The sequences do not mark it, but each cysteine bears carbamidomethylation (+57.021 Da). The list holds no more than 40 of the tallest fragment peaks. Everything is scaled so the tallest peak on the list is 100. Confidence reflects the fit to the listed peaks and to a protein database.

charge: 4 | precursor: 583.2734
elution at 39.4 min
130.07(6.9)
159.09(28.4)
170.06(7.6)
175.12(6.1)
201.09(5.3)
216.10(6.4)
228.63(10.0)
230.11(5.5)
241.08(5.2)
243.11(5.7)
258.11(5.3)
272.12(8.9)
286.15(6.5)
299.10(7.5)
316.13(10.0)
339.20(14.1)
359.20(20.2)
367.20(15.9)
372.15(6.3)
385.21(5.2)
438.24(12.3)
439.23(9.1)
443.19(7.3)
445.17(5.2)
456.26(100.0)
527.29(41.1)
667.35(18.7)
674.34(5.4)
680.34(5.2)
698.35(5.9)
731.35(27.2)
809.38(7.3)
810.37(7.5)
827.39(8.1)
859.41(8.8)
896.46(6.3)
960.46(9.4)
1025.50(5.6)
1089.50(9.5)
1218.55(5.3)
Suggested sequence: EAALANQEVWEETQGM(+15.99)APPSR (prob. 99%)
Calculated mass: 2329.0645 Da; Mass error: +0.0 ppm; Explained intensity: 89%; Cleavages seen: 14 of 20; Source protein: HAUS augmin-like complex subunit 8 (HAUS8, Q9BT25); Taxon: Homo sapiens; Precursor neutral mass: 2329.064 Da; Order taken from the database: E1-A2, A5-Q7, V9-W10, G15-M16, P19-S20
Fragment matches:
  159.09 Imm-W
  175.12 y1
  201.09 b2
  228.63 y4^2
  230.11 int TQ
  243.11 int NQ
  258.11 int QE
  272.12 b3
  286.15 int VW
  316.13 int WE
  359.20 y3
  367.20 b4-H2O
  372.15 int NQE
  385.21 b4
  438.24 b5-H2O
  439.23 y4-NH3
  443.19 int ANQE
  445.17 int WEE
  456.26 y4
  527.29 y5
  667.35 y7-CH4SO
  680.34 b7-H2O
  698.35 b7
  731.35 y7
  809.38 b8-H2O
  810.37 b8-NH3
  827.39 b8
  859.41 y8
  896.46 y9-CH4SO
  960.46 y9
  1025.50 y10-CH4SO
  1089.50 y10
  1218.55 y11

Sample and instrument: Sample source (organism): Homo sapiens. Peptides were produced with trypsin as the protease. Fragment ions were generated by HCD.